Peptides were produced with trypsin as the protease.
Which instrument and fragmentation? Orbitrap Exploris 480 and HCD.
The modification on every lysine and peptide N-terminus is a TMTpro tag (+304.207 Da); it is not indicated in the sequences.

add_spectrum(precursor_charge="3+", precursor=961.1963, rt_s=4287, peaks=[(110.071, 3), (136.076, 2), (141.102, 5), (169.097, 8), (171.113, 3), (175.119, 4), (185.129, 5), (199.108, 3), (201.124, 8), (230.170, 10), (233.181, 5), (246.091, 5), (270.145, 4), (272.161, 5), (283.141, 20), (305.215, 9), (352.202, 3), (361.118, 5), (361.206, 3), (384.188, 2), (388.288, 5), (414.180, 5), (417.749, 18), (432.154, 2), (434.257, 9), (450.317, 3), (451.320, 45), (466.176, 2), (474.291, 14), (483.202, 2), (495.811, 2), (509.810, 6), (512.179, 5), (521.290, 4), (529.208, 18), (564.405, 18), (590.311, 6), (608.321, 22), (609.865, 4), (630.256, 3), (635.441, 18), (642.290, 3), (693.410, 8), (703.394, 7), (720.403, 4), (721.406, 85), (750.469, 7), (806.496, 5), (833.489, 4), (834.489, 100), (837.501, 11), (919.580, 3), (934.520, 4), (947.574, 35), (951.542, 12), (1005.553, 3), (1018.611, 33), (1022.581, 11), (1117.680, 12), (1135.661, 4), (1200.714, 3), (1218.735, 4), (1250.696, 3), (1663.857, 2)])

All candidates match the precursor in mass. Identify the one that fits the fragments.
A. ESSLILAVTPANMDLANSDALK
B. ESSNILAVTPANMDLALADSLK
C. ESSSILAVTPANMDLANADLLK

ESSLILAVTPANMDLANSDALK, option A. The counts of b and y ions that match are 19 for A, 6 for B and 5 for C.

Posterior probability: 0.99
Marked peaks:
b(5): 834.489
b(4): 721.406
y(1): 451.320
b(6): 947.574
b(7): 1018.611
b(3): 608.321
int. PAN: 283.141
int. PANMD: 529.208
y(2): 564.405
y(3): 635.441
y(6): 951.542
b(8): 1117.680
y(7): 1022.581
y(5): 837.501
cleaved tag: 305.215
b(1): 434.257
a(4): 693.410
int. PA: 169.097
int. SL: 201.124
y(4): 750.469
b(4)-H2O: 703.394
b(3)-H2O: 590.311
int. PA-CO: 141.102
int. NMD: 361.118
int. NM: 246.091
int. PANM: 414.180
int. LA: 185.129
int. AVT: 272.161
a(5): 806.496
b(2): 521.290
int. TPA: 270.145
b(9): 1218.735
y(8): 1135.661
y(6)-NH3: 934.520
int. AV: 171.113
y(9): 1250.696
y(7)-NH3: 1005.553
int. PANMDL: 642.290
int. TP: 199.108
a(6): 919.580
b(9)-H2O: 1200.714
int. ANMD: 432.154
int. TPAN: 384.188
y(13): 1663.857